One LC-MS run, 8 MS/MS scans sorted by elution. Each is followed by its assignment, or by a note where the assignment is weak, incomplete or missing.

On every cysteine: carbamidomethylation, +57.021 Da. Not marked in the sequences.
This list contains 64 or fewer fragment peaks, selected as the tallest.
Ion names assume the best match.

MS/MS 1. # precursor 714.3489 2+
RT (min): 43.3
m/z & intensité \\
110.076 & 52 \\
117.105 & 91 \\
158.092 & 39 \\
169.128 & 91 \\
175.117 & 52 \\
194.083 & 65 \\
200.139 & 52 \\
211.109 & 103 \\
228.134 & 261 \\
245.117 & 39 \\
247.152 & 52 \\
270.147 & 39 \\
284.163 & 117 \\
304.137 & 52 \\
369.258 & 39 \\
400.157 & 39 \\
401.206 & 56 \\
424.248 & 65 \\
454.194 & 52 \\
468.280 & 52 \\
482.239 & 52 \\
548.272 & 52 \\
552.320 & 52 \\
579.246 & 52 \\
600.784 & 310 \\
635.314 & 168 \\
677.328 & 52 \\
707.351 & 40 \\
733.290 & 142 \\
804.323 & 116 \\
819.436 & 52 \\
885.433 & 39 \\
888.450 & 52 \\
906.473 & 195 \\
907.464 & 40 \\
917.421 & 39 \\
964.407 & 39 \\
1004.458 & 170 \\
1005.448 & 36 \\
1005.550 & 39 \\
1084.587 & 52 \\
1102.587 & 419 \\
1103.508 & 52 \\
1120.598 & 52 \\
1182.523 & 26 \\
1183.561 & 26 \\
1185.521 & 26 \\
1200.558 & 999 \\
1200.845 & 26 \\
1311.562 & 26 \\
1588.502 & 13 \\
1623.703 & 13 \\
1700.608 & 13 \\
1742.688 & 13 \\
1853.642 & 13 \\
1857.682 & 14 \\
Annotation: 733.290 y6 | 804.323 y7 +A | 917.421 y8 +L | 1103.508 y10 +VS | 1200.558 y11 +P | 600.784 y11^2 | 228.134 b2 +VQ | 424.248 b4 +PV | 548.272 y5-H3PO4 | 635.314 y6-H3PO4 | 819.436 y8-H3PO4 | 906.473 y9-H3PO4 | 1102.587 y11-H3PO4 | 211.109 b2-NH3 | 200.139 a2 | 468.280 int(PVSLA)
Rank 1: VQPVSLASFNS(+79.97)AK [secure, 98%]
Modified residues: phosphorylation on S11 | Theoretical neutral mass: 1426.6857 Da | Mass error: -1.7 ppm | Bonds covered: 6 of 12 | Neutral mass: 1426.683 Da | Stretches of unproven order: V1-Q2, S8-K13

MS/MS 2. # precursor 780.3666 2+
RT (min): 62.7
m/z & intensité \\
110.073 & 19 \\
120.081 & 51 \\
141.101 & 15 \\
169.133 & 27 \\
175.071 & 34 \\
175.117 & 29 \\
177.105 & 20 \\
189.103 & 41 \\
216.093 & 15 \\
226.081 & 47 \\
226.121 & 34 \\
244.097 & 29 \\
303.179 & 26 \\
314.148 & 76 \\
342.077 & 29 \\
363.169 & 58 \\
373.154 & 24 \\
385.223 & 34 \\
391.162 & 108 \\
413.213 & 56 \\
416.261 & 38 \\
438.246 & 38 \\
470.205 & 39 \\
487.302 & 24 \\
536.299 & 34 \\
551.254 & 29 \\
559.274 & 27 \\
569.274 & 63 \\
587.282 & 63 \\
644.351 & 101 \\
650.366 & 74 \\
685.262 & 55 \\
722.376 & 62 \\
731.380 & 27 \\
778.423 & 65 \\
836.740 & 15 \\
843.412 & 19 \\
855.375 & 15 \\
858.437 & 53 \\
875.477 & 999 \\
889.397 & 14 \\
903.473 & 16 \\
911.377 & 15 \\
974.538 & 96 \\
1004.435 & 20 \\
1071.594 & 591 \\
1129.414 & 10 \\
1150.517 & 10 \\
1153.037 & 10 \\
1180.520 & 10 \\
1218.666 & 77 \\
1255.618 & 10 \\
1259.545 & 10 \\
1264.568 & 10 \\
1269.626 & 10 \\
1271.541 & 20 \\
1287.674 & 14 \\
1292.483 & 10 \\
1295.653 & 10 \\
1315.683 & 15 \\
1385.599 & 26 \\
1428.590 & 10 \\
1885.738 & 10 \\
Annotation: 175.117 y1 +R | 303.179 y2 +Q | 416.261 y3 +L | 487.302 y4 +A | 650.366 y5 +Y | 778.423 y6 +Q | 875.477 y7 +P | 438.246 y7^2 | 974.538 y8 +V | 1071.594 y9 +P | 536.299 y9^2 | 1218.666 y10 +F | 175.071 b2 +SS | 685.262 b6 | 1385.599 b12 | 858.437 y7-NH3 | 1287.674 y11-H3PO4 | 644.351 y11-H3PO4^2 | 244.097 b3-H3PO4 | 391.162 b4-H3PO4 | 587.282 b6-H3PO4 | 731.380 precursor-H3PO4^2 | 226.121 int(PQ) | 363.169 int(QYA) | 120.081 immonium F
Rank 1: SSS(+79.97)FPVPQYALQR [secure, 98%]
Modified residues: phosphorylation on S3 | Theoretical neutral mass: 1558.7181 Da | Mass error: +0.3 ppm | Bonds covered: 11 of 12 | Neutral mass: 1558.719 Da | Stretches of unproven order: none

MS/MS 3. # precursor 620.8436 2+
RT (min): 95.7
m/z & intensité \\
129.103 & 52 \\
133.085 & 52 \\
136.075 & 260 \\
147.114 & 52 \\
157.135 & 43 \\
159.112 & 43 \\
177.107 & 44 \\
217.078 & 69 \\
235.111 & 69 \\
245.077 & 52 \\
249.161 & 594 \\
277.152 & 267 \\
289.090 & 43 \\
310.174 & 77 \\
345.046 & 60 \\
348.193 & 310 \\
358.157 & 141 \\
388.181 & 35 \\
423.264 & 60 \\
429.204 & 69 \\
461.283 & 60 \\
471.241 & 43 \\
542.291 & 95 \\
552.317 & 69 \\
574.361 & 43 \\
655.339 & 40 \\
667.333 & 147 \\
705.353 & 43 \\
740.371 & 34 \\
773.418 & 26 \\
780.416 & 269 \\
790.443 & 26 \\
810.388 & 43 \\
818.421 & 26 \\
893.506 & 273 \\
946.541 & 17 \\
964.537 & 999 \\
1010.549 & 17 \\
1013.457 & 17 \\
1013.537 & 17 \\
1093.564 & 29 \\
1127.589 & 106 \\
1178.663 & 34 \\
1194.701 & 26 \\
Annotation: 147.114 y1 +K | 310.174 y2 +Y | 423.264 y3 +I | 667.333 y5 +DE | 780.416 y6 +I | 893.506 y7 +L | 964.537 y8 +A | 1127.589 y9 +Y | 277.152 b2 +LY | 348.193 b3 +A | 461.283 b4 +L | 574.361 b5 +I | 818.421 b7 +DE | 129.103 y1-H2O | 946.541 y8-H2O | 249.161 a2 | 235.111 int(YA) | 245.077 int(DE) | 136.075 immonium Y
Rank 1: LYALIDEIYK [secure, 99%]
Modified residues: none | Theoretical neutral mass: 1239.6751 Da | Mass error: -2.0 ppm | Bonds covered: 8 of 9 | Neutral mass: 1239.673 Da | Stretches of unproven order: D6-E7

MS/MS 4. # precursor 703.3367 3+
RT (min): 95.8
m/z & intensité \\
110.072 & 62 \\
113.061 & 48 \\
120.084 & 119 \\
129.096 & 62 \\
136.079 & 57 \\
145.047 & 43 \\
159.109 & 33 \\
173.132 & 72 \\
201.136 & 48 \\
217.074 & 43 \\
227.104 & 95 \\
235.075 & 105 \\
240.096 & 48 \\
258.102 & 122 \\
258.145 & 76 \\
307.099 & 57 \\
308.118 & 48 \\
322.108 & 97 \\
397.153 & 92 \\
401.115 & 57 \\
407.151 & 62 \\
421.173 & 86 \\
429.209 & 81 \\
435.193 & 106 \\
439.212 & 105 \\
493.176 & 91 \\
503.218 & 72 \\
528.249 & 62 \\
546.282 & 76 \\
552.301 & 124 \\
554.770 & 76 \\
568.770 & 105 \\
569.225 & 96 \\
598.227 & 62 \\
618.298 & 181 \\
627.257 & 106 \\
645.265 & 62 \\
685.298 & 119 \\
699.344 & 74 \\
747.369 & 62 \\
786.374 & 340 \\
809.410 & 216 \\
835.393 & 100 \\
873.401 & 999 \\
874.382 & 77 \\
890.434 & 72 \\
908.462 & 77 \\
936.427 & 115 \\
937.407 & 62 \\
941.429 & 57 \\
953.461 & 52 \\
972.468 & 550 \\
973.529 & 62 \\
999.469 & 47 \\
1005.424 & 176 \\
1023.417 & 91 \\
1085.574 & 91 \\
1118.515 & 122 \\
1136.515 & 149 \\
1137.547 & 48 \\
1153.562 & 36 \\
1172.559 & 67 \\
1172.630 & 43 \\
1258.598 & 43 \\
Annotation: 439.212 y3 +YEK | 552.301 y4 +L | 699.344 y5 +M(+15.99) | 786.374 y6 +S | 873.401 y7 +S | 972.468 y8 +V | 1085.574 y9 +L | 936.427 b8 | 1136.515 b10 +SL | 568.770 b10^2 | 618.298 b11^2 +V | 835.393 b15^2 | 258.145 y2-H2O | 1005.424 b9-H2O | 503.218 b9-H2O^2 | 1118.515 b10-H2O | 235.075 a2 | 227.104 int(PE) | 322.108 int(SSM(+15.99)) | 421.173 int(VSSM(+15.99)) | 435.193 int(SSM(+15.99)L) | 120.084 immonium F
Rank 1: DM(+15.99)KPETFASLVSSM(+15.99)LYEK [probable, 90%]
Modified residues: oxidation on M2 and oxidation on M14 | Theoretical neutral mass: 2106.9853 Da | Mass error: +1.4 ppm | Bonds covered: 8 of 17 | Neutral mass: 2106.988 Da | Stretches of unproven order: D1-A8, Y16-K18

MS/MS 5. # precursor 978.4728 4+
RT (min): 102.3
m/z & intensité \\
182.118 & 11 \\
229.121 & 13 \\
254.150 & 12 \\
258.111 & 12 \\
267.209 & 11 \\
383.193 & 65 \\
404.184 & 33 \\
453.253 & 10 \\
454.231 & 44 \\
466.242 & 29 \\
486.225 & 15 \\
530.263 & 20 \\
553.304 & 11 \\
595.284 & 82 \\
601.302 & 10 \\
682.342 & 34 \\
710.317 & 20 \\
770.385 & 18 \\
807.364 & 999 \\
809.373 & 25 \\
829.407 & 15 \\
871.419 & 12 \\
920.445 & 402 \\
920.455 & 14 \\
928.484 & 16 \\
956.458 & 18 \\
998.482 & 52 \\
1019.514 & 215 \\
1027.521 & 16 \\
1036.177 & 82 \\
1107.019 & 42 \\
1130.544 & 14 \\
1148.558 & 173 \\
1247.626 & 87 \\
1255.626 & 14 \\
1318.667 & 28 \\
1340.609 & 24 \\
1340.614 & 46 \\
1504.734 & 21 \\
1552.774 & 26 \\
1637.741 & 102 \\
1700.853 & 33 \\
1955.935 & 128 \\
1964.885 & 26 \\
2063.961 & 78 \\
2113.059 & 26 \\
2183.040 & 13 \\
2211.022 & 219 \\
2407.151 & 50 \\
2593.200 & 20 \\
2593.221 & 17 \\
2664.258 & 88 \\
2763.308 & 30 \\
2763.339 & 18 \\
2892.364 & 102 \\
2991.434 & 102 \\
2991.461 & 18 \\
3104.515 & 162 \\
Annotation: 466.242 y4 | 595.284 y5 +E | 710.317 y6 +D | 807.364 y7 +P | 404.184 y7^2 | 920.445 y8 +L | 1019.514 y9 +V | 1148.558 y10 +E | 1247.626 y11 +V | 1318.667 y12 +A | 1504.734 y14 +GE | 1700.853 y16 +PV | 453.253 b4 | 1340.609 b12 | 1637.741 b15 +PAE | 1964.885 b18 +PTE | 2063.961 b19 +V | 2211.022 b20 +F | 2407.151 b22 +PV | 2593.200 b24 +GE | 2664.258 b25 +A | 2763.308 b26 +V | 2892.364 b27 +E | 2991.434 b28 +V | 3104.515 b29 +L | 1552.774 b29^2 | 1130.544 y10-H2O | 770.385 b15-H3PO4^2 | 2113.059 b20-H3PO4 | 2183.040 a20 | 1955.935 precursor^2 | 229.121 int(EV) | 254.150 int(PVG) | 258.111 int(GEA) | 383.193 int(PVGE) | 454.231 int(PVGEA)
Rank 1: RQPAPAPSRS(+79.97)PDPAEPTEVFPVGEAVEVLPDEGAYR [favoured, 75%] or RQPAPAPS(+79.97)RSPDPAEPTEVFPVGEAVEVLPDEGAYR [outside chance, 15%]
Neutral mass: 3909.862 Da

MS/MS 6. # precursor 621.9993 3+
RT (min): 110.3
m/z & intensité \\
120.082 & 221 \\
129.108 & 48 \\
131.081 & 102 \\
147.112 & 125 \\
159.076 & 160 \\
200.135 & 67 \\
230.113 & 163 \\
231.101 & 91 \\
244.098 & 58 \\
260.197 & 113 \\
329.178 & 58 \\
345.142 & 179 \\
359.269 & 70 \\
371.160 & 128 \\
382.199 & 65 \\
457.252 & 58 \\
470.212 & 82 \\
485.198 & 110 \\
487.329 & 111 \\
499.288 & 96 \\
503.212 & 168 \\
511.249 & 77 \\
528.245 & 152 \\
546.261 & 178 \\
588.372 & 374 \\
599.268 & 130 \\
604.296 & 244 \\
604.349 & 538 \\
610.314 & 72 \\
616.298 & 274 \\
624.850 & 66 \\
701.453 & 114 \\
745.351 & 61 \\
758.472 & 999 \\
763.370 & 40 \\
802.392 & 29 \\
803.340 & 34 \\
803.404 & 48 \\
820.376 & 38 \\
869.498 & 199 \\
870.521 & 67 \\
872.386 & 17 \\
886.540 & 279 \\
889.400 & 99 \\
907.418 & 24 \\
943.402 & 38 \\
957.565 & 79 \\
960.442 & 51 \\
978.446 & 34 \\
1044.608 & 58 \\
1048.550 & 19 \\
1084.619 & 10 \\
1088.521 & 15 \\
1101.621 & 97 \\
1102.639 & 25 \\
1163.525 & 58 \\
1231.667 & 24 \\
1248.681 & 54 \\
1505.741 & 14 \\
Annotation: 147.112 y1 +K | 260.197 y2 +L | 359.269 y3 +V | 487.329 y4 +Q | 588.372 y5 +T | 701.453 y6 +L | 758.472 y7 +G | 886.540 y8 +Q | 957.565 y9 +A | 1044.608 y10 +S | 1101.621 y11 +G | 1248.681 y12 +F | 624.850 y12^2 | 159.076 b2 +SA | 503.212 b5 +TEN | 616.298 b6 +I | 763.370 b7 +F | 820.376 b8 +G | 907.418 b9 +S | 978.446 b10 +A | 1163.525 b12 +QG | 1505.741 b15 +LTQ | 869.498 y8-NH3 | 1084.619 y11-NH3 | 1231.667 y12-NH3 | 371.160 b4-H2O | 485.198 b5-H2O | 599.268 b6-NH3 | 745.351 b7-H2O | 889.400 b9-H2O | 960.442 b10-H2O | 1088.521 b11-H2O | 131.081 a2 | 230.113 int(TQ) | 345.142 int(TEN) | 120.082 immonium F
Rank 1: SATENIFGSAQGLTQVLK [secure, 99%]
Modified residues: none | Theoretical neutral mass: 1862.9738 Da | Mass error: +1.2 ppm | Bonds covered: 14 of 17 | Neutral mass: 1862.976 Da | Stretches of unproven order: S1-A2, T3-N5

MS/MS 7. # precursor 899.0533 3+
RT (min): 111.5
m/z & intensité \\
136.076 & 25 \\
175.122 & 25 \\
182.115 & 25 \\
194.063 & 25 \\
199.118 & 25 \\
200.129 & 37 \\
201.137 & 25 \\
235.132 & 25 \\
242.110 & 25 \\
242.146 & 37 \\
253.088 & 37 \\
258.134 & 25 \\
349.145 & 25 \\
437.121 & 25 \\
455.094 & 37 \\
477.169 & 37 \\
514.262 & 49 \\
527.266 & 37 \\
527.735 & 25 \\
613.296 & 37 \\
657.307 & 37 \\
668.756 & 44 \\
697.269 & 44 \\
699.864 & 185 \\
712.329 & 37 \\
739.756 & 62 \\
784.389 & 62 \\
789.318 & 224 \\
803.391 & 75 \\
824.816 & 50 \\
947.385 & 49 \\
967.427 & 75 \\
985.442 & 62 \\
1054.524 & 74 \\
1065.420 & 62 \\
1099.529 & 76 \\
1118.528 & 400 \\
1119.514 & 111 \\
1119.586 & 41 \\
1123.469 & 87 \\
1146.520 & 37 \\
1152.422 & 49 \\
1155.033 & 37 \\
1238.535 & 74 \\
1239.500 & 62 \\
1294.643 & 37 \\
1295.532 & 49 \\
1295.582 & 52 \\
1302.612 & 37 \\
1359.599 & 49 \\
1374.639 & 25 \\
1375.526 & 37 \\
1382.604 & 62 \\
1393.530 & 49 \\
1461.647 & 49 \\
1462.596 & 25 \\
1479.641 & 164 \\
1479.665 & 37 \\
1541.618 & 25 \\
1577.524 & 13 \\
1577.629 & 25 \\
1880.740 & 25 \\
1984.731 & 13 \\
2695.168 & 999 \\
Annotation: 175.122 y1 +R | 613.296 y5 | 985.442 y10 | 1152.422 y11 +S(+79.97) | 668.756 y13^2 +PS | 1393.530 y14 +G | 697.269 y14^2 | 1577.629 y16 +PS | 789.318 y16^2 | 477.169 b5 | 1118.528 b11 | 1302.612 b13 +PS | 967.427 y10-H2O | 527.735 y11-H3PO4^2 | 1238.535 y13-H3PO4 | 1295.582 y14-H3PO4 | 1375.526 y14-H2O | 1382.604 y15-H3PO4 | 1479.641 y16-H3PO4 | 1054.524 b11-CH4SO | 947.385 b20-H2O^2 | 514.262 int(PTPFA) | 136.076 immonium Y
Rank 1: GNTGM(+15.99)KPTPFAPSGPSS(+79.97)GGSGNSYSTR [uncertain, 40%] or GNTGM(+15.99)KPTPFAPSGPSSGGS(+79.97)GNSYSTR [outside chance, 35%]
Neutral mass: 2694.138 Da

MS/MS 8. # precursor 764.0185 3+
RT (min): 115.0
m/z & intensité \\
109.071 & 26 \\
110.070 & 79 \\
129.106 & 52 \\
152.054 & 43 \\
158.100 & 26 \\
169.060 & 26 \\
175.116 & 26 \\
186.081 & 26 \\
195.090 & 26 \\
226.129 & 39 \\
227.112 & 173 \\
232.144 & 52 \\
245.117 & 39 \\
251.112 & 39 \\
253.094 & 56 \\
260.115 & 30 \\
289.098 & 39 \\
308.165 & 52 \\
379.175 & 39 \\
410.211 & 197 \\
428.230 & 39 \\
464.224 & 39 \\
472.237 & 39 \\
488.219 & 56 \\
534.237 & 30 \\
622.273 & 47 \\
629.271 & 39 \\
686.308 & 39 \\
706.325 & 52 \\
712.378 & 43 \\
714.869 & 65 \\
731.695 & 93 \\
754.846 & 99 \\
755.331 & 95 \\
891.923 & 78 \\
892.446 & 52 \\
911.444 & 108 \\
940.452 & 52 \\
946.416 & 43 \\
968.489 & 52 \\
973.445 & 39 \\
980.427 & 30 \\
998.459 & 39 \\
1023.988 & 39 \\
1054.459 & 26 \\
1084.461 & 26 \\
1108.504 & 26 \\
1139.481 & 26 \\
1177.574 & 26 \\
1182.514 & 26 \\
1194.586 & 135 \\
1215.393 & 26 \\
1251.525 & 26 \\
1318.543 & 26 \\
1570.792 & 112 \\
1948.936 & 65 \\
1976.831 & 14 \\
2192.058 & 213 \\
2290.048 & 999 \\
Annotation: 175.116 y1 +R | 232.144 y2 +G | 911.444 y8 | 998.459 y9 +S | 1194.586 y11 +PV | 1570.792 y14 +YGR | 891.923 y16^2 +PD | 1177.574 y11-NH3 | 1948.936 y18-H3PO4 | 226.129 b2-H2O | 227.112 b2-NH3 | 410.211 b4-H3PO4
Rank 1: SRPS(+79.97)PDYGRPVSPQYGAYGR [probable, 85%] or S(+79.97)RPSPDYGRPVSPQYGAYGR [outside chance, 5%]
Modified residues: phosphorylation on S4 | Theoretical neutral mass: 2289.0328 Da | Mass error: +0.4 ppm | Bonds covered: 7 of 19 | Neutral mass: 2289.034 Da | Stretches of unproven order: S1-S4, P5-D6, Y7-R9, P10-V11, P13-Y18

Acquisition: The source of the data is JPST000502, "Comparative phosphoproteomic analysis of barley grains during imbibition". Embryos from imbibed half-grains were extracted in 8 M urea, digested with Lys-C and trypsin, and SDB-XC desalted. Phosphopeptides were enriched by HAMMOC titania tips and analysed by LC-MS/MS on a TripleTOF 5600. Recorded for this sample: organism: Hordeum vulgare; strain: Golden Promise; material: embryo; extract: phosphopeptide enrichment (HAMMOC, titania). The protease here was trypsin. Tandem mass spectra were obtained on TripleTOF 5600.